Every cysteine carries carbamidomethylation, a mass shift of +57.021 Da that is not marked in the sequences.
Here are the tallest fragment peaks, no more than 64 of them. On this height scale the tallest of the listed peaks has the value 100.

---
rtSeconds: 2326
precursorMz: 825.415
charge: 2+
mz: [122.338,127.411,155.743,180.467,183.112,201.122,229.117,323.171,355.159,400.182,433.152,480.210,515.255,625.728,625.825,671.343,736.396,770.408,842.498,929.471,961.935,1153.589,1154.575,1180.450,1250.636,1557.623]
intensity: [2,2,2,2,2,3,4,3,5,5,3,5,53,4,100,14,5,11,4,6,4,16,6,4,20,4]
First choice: N[Deamidated]LGNPPQSAVGVPENR
Match confidence: 85%
Other contenders: none of these, 15%
Modified residues: deamidation on N1
Chemical formula: C69H112N22O25
Calculated monoisotopic mass: 1648.8169 Da
Bonds covered: 6 of 15
Neutral mass: 1648.815 Da
Order not fixed by the main ion series: N1-L2, G3-N4, P6-A9, G11-V12, P13-R16
Ion assignments: 201.122 a2, 229.117 b2, 323.171 int(PPQ), 400.182 b4, 480.210 b5-17, 515.255 y4, 625.825 y12^2, 671.343 y6, 770.408 y7, 1153.589 y11, 1250.636 y12

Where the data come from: Biological source: Homo sapiens. Proteins were cut into peptides with trypsin. The spectra were recorded with HCD fragmentation.